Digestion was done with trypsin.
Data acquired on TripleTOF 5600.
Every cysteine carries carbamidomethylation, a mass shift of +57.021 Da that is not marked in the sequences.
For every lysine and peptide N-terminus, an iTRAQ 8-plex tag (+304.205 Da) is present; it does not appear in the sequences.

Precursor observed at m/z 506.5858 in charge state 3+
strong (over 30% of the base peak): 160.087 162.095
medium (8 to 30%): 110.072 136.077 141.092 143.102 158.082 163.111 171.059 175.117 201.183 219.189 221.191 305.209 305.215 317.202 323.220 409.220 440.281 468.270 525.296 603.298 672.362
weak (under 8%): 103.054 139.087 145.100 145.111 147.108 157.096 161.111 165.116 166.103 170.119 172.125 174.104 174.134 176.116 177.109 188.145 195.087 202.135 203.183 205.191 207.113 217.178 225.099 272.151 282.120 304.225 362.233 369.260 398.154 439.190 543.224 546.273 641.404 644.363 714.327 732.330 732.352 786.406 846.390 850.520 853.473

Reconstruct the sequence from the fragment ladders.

Precursor (3+) at m/z 506.5858: neutral mass 1516.736 Da.

y series (read from the C-terminus; start 19.018, water plus a proton):
y1 175.117: +156.099 = R
y3 409.220: +234.103 = possibly A + Y, or F + S, or H + P (order not shown)
y4 546.273: +137.053 = H
y5 603.298: +57.025 = G
y6 732.352: +129.054 = E
y7 846.390: +114.038 = N
Whole peptide (MH+) minus the last y ion: 671.35 = an open gap

b ions, from the N-terminus, starting at a proton (1.007):
b1 468.270: +467.263 = Y with the terminal +304.21
b2 525.296: +57.026 = G
b3 672.362: +147.066 = F
b4 786.406: +114.044 = N

Combined: YGFNEGH<234.103>R. These steps give only the mass of each gap.

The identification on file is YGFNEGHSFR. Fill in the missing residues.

The gap of 234.103 is SF, calculated 234.100.
The whole peptide comes to 1516.737 Da, against 1516.736 measured.

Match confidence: 99%
Peak labels:
ion	m/z
b2	525.296
imm H	110.072
y3	409.220
b1	468.270
y5	603.298
imm Y	136.077
a1	440.281
y1	175.117
b3	672.362
a3	644.363
y6	732.352
y4	546.273
y6-H2O	714.327
y7	846.390
b4	786.406
int GHS	282.120